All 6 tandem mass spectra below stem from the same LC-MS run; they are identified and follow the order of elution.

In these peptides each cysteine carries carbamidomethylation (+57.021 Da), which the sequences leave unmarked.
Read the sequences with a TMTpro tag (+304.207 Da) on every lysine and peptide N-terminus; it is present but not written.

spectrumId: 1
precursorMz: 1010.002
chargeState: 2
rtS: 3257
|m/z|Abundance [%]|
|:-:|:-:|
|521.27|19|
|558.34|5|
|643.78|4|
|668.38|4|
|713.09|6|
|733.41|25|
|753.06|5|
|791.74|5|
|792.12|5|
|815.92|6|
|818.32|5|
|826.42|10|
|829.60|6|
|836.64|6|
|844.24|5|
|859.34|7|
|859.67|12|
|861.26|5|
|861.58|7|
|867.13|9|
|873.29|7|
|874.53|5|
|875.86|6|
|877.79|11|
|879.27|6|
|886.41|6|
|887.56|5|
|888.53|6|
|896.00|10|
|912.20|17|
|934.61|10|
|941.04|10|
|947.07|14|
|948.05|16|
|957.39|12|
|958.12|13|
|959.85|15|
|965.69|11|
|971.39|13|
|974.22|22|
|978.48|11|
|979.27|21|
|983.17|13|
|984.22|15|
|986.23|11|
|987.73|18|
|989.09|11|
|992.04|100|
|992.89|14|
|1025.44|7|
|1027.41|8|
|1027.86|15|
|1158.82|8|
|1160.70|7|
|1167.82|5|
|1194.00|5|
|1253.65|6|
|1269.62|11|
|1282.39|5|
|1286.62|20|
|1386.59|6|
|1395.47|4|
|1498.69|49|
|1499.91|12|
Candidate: TDPDQPSDELVTGAGGR
P(correct): 0.90
Modified residues: only the fixed ones; Theoretical neutral mass: 2017.9877 Da; Intensity explained: 24%; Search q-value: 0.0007; Protein's organism: Streptomyces formicae; Measured neutral mass: 2017.989 Da; Order not fixed by the main ion series: T1-D2, P3-D4, P6-D8, E9-R17
Peak assignments: {"859.67": "y9", "1286.62": "y13", "643.78": "y13^2+", "1498.69": "y15", "521.27": "b2", "733.41": "b4", "861.58": "b5", "1160.70": "b8", "957.39": "y10-NH3", "1269.62": "y13-NH3", "844.24": "b5-NH3", "1027.41": "b7-H2O"}

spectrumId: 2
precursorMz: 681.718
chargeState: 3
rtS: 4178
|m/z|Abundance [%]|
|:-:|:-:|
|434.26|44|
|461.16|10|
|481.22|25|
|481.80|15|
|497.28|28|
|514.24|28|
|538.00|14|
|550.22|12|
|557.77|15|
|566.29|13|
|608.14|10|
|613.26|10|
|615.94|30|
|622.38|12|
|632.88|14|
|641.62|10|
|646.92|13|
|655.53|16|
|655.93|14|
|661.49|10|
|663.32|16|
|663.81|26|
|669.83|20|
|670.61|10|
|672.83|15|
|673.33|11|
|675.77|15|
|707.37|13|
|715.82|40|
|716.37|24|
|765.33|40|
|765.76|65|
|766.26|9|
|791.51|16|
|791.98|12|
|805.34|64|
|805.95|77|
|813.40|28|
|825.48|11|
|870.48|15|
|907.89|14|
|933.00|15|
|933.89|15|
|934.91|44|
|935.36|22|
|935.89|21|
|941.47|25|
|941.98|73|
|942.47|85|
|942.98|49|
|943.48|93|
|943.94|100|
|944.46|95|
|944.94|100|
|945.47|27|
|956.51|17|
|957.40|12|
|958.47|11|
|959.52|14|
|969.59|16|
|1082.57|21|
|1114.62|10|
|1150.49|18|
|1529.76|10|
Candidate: ELREELGVEAVPLER
P(correct): 0.99
Modified residues: only the fixed ones; Theoretical neutral mass: 2042.1333 Da; Intensity explained: 40%; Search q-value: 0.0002; Protein's organism: Streptomyces formicae; Measured neutral mass: 2042.132 Da; Order not fixed by the main ion series: L2-E5, E9-A10, P12-L13
Peak assignments: {"514.24": "y4", "613.26": "y5", "813.40": "y7", "969.59": "y9", "1082.57": "y10", "805.95": "y14^2+", "434.26": "b1", "481.22": "b5^2+", "538.00": "b6^2+", "566.29": "b7^2+", "615.94": "b8^2+", "715.82": "b10^2+", "1529.76": "b11", "765.76": "b11^2+", "870.48": "b13^2+", "934.91": "b14^2+", "497.28": "y4-NH3", "943.48": "b5-H2O", "944.46": "b5-NH3", "675.77": "precursor-H2O^3+"}

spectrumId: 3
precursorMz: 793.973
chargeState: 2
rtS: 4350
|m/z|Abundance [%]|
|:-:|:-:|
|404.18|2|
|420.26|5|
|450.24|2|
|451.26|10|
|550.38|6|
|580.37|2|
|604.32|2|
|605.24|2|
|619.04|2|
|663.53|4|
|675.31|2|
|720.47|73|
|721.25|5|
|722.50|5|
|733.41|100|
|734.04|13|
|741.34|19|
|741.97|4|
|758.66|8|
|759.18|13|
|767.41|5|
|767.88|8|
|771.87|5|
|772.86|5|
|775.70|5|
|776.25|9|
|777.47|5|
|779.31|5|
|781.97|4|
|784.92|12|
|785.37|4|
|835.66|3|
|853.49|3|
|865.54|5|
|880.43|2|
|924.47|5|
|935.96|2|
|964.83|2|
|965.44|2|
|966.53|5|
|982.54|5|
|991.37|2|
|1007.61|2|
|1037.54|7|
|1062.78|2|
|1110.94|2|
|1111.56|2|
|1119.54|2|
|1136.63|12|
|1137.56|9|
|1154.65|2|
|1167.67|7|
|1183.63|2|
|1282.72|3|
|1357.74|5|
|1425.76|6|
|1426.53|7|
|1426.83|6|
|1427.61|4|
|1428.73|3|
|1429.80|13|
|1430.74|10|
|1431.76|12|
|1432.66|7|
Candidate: DGQFTALVK
P(correct): 0.99
Modified residues: only the fixed ones; Theoretical neutral mass: 1585.9325 Da; Intensity explained: 18%; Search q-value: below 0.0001; Protein's organism: Streptomyces formicae; Measured neutral mass: 1585.931 Da; Order not fixed by the main ion series: G2-Q3
Peak assignments: {"451.26": "y1", "550.38": "y2", "663.53": "y3", "835.66": "y5", "982.54": "y6", "1167.67": "y8", "420.26": "b1", "605.24": "b3", "853.49": "b5", "924.47": "b6", "1037.54": "b7", "1136.63": "b8", "1119.54": "b8-NH3", "784.92": "precursor-H2O^2+", "1137.56": "b8 13C"}

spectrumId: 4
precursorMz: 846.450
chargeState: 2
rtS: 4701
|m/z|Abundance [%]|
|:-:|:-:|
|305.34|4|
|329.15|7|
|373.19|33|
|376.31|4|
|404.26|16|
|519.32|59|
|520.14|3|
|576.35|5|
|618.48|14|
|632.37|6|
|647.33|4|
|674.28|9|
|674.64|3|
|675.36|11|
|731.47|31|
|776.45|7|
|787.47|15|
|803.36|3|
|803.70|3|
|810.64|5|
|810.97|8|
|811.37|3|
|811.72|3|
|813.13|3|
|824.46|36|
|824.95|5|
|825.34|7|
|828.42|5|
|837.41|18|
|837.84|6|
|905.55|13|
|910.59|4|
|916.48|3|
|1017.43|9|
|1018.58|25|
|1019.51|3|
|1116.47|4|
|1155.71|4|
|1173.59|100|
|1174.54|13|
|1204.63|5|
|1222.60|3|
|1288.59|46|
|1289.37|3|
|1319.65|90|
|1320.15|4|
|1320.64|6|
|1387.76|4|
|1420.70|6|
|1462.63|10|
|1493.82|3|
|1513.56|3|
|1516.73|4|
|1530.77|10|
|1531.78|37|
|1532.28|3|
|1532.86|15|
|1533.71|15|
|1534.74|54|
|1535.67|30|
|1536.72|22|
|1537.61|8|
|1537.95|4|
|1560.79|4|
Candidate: VDGVTEIWDTPR
P(correct): 0.99
Modified residues: only the fixed ones; Theoretical neutral mass: 1690.8851 Da; Intensity explained: 56%; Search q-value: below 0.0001; Protein's organism: Streptomyces formicae; Measured neutral mass: 1690.885 Da; Order not fixed by the main ion series: P11-R12
Peak assignments: {"373.19": "y3", "674.28": "y5", "787.47": "y6", "916.48": "y7", "1017.43": "y8", "1116.47": "y9", "1173.59": "y10", "1288.59": "y11", "404.26": "b1", "519.32": "b2", "576.35": "b3", "675.36": "b4", "776.45": "b5", "905.55": "b6", "1018.58": "b7", "1204.63": "b8", "1319.65": "b9", "1420.70": "b10", "1155.71": "y10-H2O", "376.31": "a1", "647.33": "a4", "837.41": "precursor-H2O^2+", "520.14": "b2 13C", "1019.51": "b7 13C", "1174.54": "y10 13C"}

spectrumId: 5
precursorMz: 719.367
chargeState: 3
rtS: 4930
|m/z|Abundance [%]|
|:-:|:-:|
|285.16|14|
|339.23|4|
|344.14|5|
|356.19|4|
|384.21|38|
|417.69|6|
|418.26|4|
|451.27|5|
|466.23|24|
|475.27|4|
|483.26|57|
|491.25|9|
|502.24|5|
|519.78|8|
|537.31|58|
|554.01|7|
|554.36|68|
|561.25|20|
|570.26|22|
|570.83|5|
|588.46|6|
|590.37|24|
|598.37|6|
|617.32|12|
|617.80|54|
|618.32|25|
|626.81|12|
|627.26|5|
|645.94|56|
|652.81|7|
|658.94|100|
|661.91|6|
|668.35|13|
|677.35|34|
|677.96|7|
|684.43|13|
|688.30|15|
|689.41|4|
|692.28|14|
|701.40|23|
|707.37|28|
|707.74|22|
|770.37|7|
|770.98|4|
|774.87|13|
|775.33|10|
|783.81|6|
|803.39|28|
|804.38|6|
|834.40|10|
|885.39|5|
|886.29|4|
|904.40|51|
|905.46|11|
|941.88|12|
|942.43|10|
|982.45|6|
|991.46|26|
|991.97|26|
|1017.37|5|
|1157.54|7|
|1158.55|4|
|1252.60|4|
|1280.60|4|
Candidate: AVDPM[Oxidation]FGTLTDADDLVR
P(correct): 0.90
Modified residues: oxidation on M5; Theoretical neutral mass: 2155.0792 Da; Intensity explained: 40%; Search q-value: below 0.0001; Protein's organism: Streptomyces formicae; Measured neutral mass: 2155.079 Da; Order not fixed by the main ion series: A1-V2, P4-M5, G7-T8
Peak assignments: {"502.24": "y4", "617.32": "y5", "688.30": "y6", "803.39": "y7", "904.40": "y8", "1017.37": "y9", "588.46": "y11^2+", "661.91": "y12^2+", "783.81": "y14^2+", "475.27": "b2", "590.37": "b3", "834.40": "b5", "491.25": "b6^2+", "570.26": "b8^2+", "1252.60": "b9", "626.81": "b9^2+", "677.35": "b10^2+", "770.37": "b12^2+", "885.39": "b14^2+", "941.88": "b15^2+", "991.46": "b16^2+", "1157.54": "y11-H2O", "652.81": "y12-H2O^2+", "774.87": "y14-H2O^2+", "561.25": "b8-H2O^2+", "617.80": "b9-H2O^2+", "668.35": "b10-H2O^2+", "982.45": "b16-H2O^2+", "689.41": "y6 13C", "804.38": "y7 13C", "905.46": "y8 13C"}

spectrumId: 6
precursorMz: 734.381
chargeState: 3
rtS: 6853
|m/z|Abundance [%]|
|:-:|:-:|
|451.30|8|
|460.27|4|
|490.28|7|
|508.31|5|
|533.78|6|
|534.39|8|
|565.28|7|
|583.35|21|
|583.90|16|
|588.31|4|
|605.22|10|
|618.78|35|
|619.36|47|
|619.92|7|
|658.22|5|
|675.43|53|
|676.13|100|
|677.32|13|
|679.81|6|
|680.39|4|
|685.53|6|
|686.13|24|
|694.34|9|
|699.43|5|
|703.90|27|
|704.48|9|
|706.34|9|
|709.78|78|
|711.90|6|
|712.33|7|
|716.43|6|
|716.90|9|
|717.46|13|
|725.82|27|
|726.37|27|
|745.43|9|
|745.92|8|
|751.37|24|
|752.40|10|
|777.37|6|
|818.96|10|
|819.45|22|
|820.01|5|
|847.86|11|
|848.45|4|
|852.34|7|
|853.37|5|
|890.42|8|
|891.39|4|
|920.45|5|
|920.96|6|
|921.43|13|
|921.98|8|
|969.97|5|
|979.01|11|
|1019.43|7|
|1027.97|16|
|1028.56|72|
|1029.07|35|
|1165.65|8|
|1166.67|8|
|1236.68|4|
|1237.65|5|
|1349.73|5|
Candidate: ASLEDVFVALTGEGFDVAG
P(correct): 0.90
Modified residues: only the fixed ones; Theoretical neutral mass: 2200.1224 Da; Intensity explained: 30%; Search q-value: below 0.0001; Protein's organism: Streptomyces formicae; Measured neutral mass: 2200.121 Da; Order not fixed by the main ion series: A1-V8, D16-V17, A18-G19
Peak assignments: {"508.31": "y5", "565.28": "y6", "694.34": "y7", "751.37": "y8", "852.34": "y9", "1165.65": "b8", "583.35": "b8^2+", "1236.68": "b9", "618.78": "b9^2+", "1349.73": "b10", "675.43": "b10^2+", "725.82": "b11^2+", "818.96": "b13^2+", "847.86": "b14^2+", "921.43": "b15^2+", "1027.97": "b17^2+", "490.28": "y5-H2O", "716.90": "b11-H2O^2+", "745.43": "b12-H2O^2+", "752.40": "y8 13C", "853.37": "y9 13C"}

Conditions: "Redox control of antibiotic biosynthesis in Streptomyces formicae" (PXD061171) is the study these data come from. The sample is from Streptomyces formicae. Conditions of this sample: material: whole-cell biomass; medium: SFM agar; time: 5 days growth. Digestion: trypsin. The instrument in this experiment was Orbitrap Eclipse; ions were fragmented by CID. Fragments were measured at unit resolution, so match them within 0.5 m/z.